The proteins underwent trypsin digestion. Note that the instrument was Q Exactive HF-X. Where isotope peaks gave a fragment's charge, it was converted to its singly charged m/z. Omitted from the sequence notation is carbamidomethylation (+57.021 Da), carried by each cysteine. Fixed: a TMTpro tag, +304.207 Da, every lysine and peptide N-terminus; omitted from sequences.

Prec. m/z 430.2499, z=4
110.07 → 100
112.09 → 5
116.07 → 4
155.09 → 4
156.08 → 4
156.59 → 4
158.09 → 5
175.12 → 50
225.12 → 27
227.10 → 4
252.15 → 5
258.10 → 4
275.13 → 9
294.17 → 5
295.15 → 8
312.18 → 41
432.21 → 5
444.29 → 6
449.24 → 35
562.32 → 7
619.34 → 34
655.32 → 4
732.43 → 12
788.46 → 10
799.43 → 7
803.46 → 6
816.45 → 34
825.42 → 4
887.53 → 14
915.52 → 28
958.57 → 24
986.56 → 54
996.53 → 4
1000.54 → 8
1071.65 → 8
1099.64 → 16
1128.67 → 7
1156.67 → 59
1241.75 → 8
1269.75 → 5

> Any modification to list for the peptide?
No, nothing to report.

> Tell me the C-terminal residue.
The residue is arginine (R).

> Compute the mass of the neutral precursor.
In daltons, 1716.970, from (m/z − 1.00728) × 4.

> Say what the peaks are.
y(1) +R (175.12), y(2) +H (312.18), y(2)^2 (156.59), y(3) +H (449.24), y(3)^2 (225.12), y(4) +L (562.32), y(5) +G (619.34), y(6) +L (732.43), y(7) +A (803.46), b(4) (816.45), b(5) +V (915.52), b(6) +A (986.56), b(7) +L (1099.64), b(8) +G (1156.67), b(9) +L (1269.75), y(1)-NH3 (158.09), y(2)-H2O (294.17), y(2)-NH3 (295.15), y(3)-NH3 (432.21), b(4)-NH3 (799.43), a(4) (788.46), a(5) (887.53), a(6) (958.57), a(7) (1071.65), a(8) (1128.67), a(9) (1241.75), internal PE (227.10), internal HH (275.13), H immonium (110.07), R-NH3 immonium (112.09)

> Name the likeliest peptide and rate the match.
RPEEVALGLHHR
Certainty: 99%
Other candidates: none found

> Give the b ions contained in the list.
b4, b5, b6, b7, b8 and b9.

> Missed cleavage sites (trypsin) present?
No site was missed.

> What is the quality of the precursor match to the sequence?
The calculated m/z is 430.2500, so the error is -0.2 ppm.